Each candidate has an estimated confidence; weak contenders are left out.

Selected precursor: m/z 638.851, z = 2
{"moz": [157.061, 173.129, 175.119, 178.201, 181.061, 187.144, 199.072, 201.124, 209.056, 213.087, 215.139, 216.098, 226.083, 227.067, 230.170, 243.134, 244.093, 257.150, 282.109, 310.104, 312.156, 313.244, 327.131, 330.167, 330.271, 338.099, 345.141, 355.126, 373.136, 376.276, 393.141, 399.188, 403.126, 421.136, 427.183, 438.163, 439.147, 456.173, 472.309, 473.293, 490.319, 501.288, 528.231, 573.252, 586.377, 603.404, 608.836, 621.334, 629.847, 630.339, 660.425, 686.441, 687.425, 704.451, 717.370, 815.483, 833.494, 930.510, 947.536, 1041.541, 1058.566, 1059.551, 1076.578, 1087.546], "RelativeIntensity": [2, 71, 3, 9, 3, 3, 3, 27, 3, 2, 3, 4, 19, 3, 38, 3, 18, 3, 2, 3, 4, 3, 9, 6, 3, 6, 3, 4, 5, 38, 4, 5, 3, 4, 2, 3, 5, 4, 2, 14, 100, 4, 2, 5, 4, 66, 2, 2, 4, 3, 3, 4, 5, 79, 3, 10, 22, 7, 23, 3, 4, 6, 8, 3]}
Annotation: 173.129 -> a2+; 187.144 -> int TL-CO; 201.124 -> b2+; 215.139 -> int TL; 216.098 -> int EN-CO; 226.083 -> int EN-H2O; 230.170 -> intact tag; 243.134 -> int LE; 244.093 -> int EN; 312.156 -> b3-H2O+; 327.131 -> int NET-H2O; 330.167 -> b3+; 345.141 -> int NET; 355.126 -> int ENE-H2O; 373.136 -> int ENE; 376.276 -> y1+; 427.183 -> b4-NH3+; 472.309 -> y2-H2O+; 473.293 -> y2-NH3+; 490.319 -> y2+; 573.252 -> b5+; 586.377 -> y3-NH3+; 603.404 -> y3+; 629.847 -> parent-H2O++; 630.339 -> parent-NH3++; 686.441 -> y4-H2O+; 687.425 -> y4-NH3+; 704.451 -> y4+; 815.483 -> y5-H2O+; 833.494 -> y5+; 930.510 -> y6-NH3+; 947.536 -> y6+; 1058.566 -> y7-H2O+; 1059.551 -> y7-NH3+; 1076.578 -> y7+
Proposed peptide: SLENETLNK[TMT6plex]
How sure: 99%
Other contenders: -
Molecular formula: C51[13C]4H94N13[15N]O20 | Calculated monoisotopic mass: 1275.6873 Da | Share of listed intensity explained: 86% | Cleavages seen: 7 of 8 | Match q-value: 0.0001 | Organism: Mus musculus | Measured neutral mass: 1275.687 Da

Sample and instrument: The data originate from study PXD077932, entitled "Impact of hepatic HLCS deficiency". Biological source: Mus musculus. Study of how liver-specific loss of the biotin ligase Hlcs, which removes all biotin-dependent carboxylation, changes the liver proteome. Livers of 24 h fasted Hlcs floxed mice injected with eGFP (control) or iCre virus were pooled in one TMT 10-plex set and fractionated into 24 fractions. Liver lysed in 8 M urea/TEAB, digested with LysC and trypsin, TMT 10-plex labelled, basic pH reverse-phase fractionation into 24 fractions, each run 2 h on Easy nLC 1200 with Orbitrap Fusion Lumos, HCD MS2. Conditions of this sample: run type: fraction series; material: liver; genotype: Hlcs floxed; time: 24 h fasted; tmt mix: eGFP-injected control and iCre-injected Hlcs liver knockout; fraction: 5. Proteins were proteolysed with trypsin. Run on Orbitrap Fusion Lumos, fragmented with HCD.